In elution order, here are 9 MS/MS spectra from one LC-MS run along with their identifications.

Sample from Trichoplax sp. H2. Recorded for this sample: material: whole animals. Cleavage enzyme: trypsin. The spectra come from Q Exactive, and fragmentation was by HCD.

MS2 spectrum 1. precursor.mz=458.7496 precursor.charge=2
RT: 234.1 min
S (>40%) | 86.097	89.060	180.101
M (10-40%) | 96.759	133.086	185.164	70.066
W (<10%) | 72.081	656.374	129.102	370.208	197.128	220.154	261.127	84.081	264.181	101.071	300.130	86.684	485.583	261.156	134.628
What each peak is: 261.156 is y2 +NK, 656.374 is y6, 261.127 is b2 +IM(ox), 129.102 is y1-H2O, 197.128 is b2-CH4SO, 70.066 is imm P, 84.081 is imm K-NH3, 86.097 is imm L/I, 101.071 is imm Q
Suggested sequence: IM(ox)GPQLNK (0.90)
Chemical formula: C39H69N11O12S
Error: -0.2 ppm
Explained intensity: 44%
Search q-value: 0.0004
Source protein: Large ribosomal subunit protein uL1 (TRIADDRAFT_63100, B3RRK5)
Order not shown by the fragments: I1-M2, G3-L6, N7-K8

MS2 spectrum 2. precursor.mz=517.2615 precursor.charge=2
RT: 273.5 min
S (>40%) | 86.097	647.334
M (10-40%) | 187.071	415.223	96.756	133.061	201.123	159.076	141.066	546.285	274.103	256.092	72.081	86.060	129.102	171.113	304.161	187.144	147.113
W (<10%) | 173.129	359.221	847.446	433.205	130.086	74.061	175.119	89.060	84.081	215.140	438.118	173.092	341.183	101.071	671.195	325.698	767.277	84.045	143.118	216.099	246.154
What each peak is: 175.119 is y1 +R, 304.161 is y2 +E, 433.205 is y3 +E, 546.285 is y4 +L, 647.334 is y5 +T, 847.446 is y7 +SL, 187.071 is b2 +AD, 274.103 is b3 +S, 415.223 is y7-H2O²⁺, 256.092 is b3-H2O, 159.076 is a2, 173.129 is int. SL-CO, 187.144 is int. LT-CO, 201.123 is int. SL, 215.140 is int. LT, 74.061 is imm T, 84.045 is imm E-H2O, 86.097 is imm L/I
Suggested sequence: ADSLTLEER (0.99)
Chemical formula: C42H72N12O18
Error: -0.3 ppm
Explained intensity: 63%
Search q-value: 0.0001
Source protein: Septin-type G domain-containing protein (TRIADDRAFT_21019, B3RMJ1)
Order not shown by the fragments: A1-D2

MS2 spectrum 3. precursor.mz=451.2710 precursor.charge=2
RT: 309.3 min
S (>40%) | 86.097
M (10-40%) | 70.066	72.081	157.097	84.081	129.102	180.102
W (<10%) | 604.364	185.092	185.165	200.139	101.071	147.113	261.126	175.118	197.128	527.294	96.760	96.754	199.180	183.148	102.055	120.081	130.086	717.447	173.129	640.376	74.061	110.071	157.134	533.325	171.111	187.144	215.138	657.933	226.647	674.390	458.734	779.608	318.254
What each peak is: 147.113 is y1 +K, 533.325 is y5, 604.364 is y6 +A, 717.447 is y7 +I, 185.092 is b2 +SP, 129.102 is y1-H2O, 130.086 is y1-NH3, 157.097 is a2, 171.111 is int. AV, 70.066 is imm P, 72.081 is imm V, 84.081 is imm K-NH3, 86.097 is imm L/I
Suggested sequence: SPIAVLSSK (0.99)
Chemical formula: C40H72N10O13
Error: -0.6 ppm
Explained intensity: 67%
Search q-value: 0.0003
Source protein: Delta(3,5)-Delta(2,4)-dienoyl-CoA isomerase, mitochondrial (TRIADDRAFT_19479, B3RJF0)
Order not shown by the fragments: S1-P2, V5-S8

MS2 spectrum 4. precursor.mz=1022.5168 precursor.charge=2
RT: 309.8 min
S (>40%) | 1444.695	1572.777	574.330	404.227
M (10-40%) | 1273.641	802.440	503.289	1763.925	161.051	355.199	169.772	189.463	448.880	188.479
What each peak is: 404.227 is y4, 503.289 is y5 +V, 574.330 is y6 +A, 802.440 is y8 +EV, 1273.641 is y12, 1444.695 is y14 +GN, 1572.777 is y15 +Q, 355.199 is b4-H2O
Suggested sequence: LASTVQGNQEDVEVAVSAAR (0.90)
Chemical formula: C84H142N26O33
Error: -2.1 ppm
Explained intensity: 74%
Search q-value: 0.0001
Source protein: Aldehyde dehydrogenase domain-containing protein (TRIADDRAFT_23891, B3RW19)
Order not shown by the fragments: L1-V5, G7-N8, Q9-V12, E13-V14, S17-R20

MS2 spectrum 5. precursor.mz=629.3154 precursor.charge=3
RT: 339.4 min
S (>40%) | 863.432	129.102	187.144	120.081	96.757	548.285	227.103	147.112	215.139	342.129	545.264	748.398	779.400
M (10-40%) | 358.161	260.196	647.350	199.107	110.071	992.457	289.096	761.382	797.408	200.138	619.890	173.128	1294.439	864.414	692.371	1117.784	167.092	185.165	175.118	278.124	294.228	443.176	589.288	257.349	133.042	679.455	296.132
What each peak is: 147.112 is y1 +K, 260.196 is y2 +L, 548.285 is y4 +C(cam)Q, 647.350 is y5 +V, 748.398 is y6 +T, 863.432 is y7 +D, 992.457 is y8 +E, 545.264 is y9²⁺ +P, 215.139 is b2 +TI, 797.408 is b8, 129.102 is y1-H2O, 692.371 is b7-H2O, 779.400 is b8-H2O, 187.144 is a2, 199.107 is int. PE-CO, 227.103 is int. PE, 278.124 is int. GHT-H2O, 289.096 is int. C(cam)Q, 296.132 is int. GHT, 342.129 is int. PED, 443.176 is int. PEDT, 110.071 is imm H, 133.042 is imm C(cam)
Suggested sequence: TIGHTVTSPEDTVC(cam)QLK (0.99)
Chemical formula: C79H132N22O29S
Error: -0.4 ppm
Explained intensity: 70%
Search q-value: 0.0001
Source protein: Phosphomannomutase (TRIADDRAFT_52968, B3RMY2)
Order not shown by the fragments: T1-I2, G3-S8, C14-Q15

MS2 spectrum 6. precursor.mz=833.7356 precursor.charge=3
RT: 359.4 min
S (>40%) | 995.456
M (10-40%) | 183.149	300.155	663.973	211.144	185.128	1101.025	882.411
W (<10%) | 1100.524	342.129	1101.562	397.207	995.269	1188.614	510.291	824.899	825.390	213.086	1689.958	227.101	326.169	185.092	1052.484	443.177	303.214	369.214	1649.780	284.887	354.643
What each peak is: 303.214 is y2 +RK, 1101.562 is y9, 1188.614 is y10 +S, 824.899 is y14²⁺, 882.411 is y15²⁺ +D, 995.456 is y17²⁺ +PE, 1100.524 is y19²⁺ +PL, 185.128 is b2 +IA, 300.155 is b3 +D, 397.207 is b4 +P, 510.291 is b5 +L, 369.214 is a4, 183.149 is int. PL-CO, 185.092 is int. DP-CO, 211.144 is int. PL, 213.086 is int. DP, 227.101 is int. PE, 326.169 is int. DPL, 342.129 is int. PED, 443.177 is int. PEDT, 1101.025 is y19²⁺+i
Suggested sequence: IADPLPEDTTEESGPLC(cam)EEIRK (0.90)
Chemical formula: C105H171N27O41S
Error: +0.1 ppm
Explained intensity: 84%
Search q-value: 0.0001
Source protein: FERM domain-containing protein (TRIADDRAFT_55017, B3RQK0)
Order not shown by the fragments: I1-A2, P6-E7, T9-E12, G14-I20, R21-K22

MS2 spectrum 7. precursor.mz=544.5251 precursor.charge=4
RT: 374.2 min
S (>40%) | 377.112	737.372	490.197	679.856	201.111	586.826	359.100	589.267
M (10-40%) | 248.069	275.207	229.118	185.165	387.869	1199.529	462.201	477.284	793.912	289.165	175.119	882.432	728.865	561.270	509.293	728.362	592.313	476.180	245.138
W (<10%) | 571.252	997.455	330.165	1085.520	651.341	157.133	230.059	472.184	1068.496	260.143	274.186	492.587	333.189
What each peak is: 275.207 is y2 +KK, 477.284 is y4 +AM, 592.313 is y5 +D, 586.826 is y10²⁺, 651.341 is y11²⁺ +E, 679.856 is y12²⁺ +G, 737.372 is y13²⁺ +D, 793.912 is y14²⁺ +I, 248.069 is b2 +C(cam)S, 377.112 is b3 +E, 490.197 is b4 +I, 589.267 is b5 +V, 728.362 is y13-H2O²⁺, 230.059 is b2-H2O, 359.100 is b3-H2O, 472.184 is b4-H2O, 571.252 is b5-H2O, 462.201 is a4, 561.270 is a5, 229.118 is int. ID, 260.143 is int. MK, 330.165 is int. SEI, 728.865 is y13-H2O²⁺+i
Suggested sequence: C(cam)SEIVIDGEVRPLDDAMKK (0.99)
Chemical formula: C91H155N25O32S2
Error: +0.1 ppm
Explained intensity: 73%
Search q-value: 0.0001
Order not shown by the fragments: C1-S2, V10-D14, A16-M17

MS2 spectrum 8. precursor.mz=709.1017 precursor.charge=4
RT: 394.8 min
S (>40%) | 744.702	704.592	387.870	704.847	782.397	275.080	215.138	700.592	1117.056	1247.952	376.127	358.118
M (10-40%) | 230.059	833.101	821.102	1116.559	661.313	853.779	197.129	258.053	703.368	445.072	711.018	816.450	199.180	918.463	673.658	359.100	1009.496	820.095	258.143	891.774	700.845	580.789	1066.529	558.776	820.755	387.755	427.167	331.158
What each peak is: 661.313 is y5, 331.158 is y5²⁺, 918.463 is y7 +EK, 580.789 is y9²⁺ +LE, 1009.496 is y16²⁺, 711.018 is y17³⁺ +L, 1116.559 is y18²⁺ +T, 744.702 is y18³⁺, 782.397 is y19³⁺ +I, 820.095 is y20³⁺ +L, 853.779 is y21³⁺ +T, 891.774 is y22³⁺ +N, 275.080 is b2 +C(cam)N, 376.127 is b3 +T, 258.143 is y2-H2O, 258.053 is b2-NH3, 358.118 is b3-H2O, 359.100 is b3-NH3, 704.592 is p-H2O⁴⁺, 704.847 is p-NH3⁴⁺, 197.129 is int. TL-H2O, 215.138 is int. TL, 1117.056 is y18²⁺+i
Suggested sequence: C(cam)NTLITLIERENSELEEKEQQEK (0.90)
Chemical formula: C117H197N33O46S
Error: -1.2 ppm
Explained intensity: 66%
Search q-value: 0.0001
Source protein: SWI/SNF-related matrix-associated actin-dependent regulator of chromatin subfamily A member 5 (TRIADDRAFT_60972, B3S9N7)
Order not shown by the fragments: I8-E14, L15-E16, E17-K18, E19-K23

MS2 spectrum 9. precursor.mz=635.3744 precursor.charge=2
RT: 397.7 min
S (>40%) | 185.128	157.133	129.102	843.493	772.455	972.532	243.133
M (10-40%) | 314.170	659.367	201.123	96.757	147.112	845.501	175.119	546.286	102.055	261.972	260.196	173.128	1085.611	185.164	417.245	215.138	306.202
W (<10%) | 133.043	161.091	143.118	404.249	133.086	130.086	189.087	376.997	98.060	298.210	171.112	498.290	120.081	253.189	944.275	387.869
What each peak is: 175.119 is y1 +R, 417.245 is y3 +IE, 546.286 is y4 +E, 659.367 is y5 +I, 772.455 is y6 +L, 843.493 is y7 +A, 972.532 is y8 +E, 1085.611 is y9 +L, 185.128 is b2 +AL, 298.210 is b3 +L, 498.290 is b5 +EA, 157.133 is a2, 215.138 is int. LE-CO, 243.133 is int. LE, 314.170 is int. LEA, 102.055 is imm E
Suggested sequence: ALLEALIEIER (0.99)
Chemical formula: C57H100N14O18
Error: +0.2 ppm
Explained intensity: 60%
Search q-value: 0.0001
Source protein: Death domain-containing protein (TRIADDRAFT_59584, B3S5E1)
Order not shown by the fragments: A1-L2, I9-E10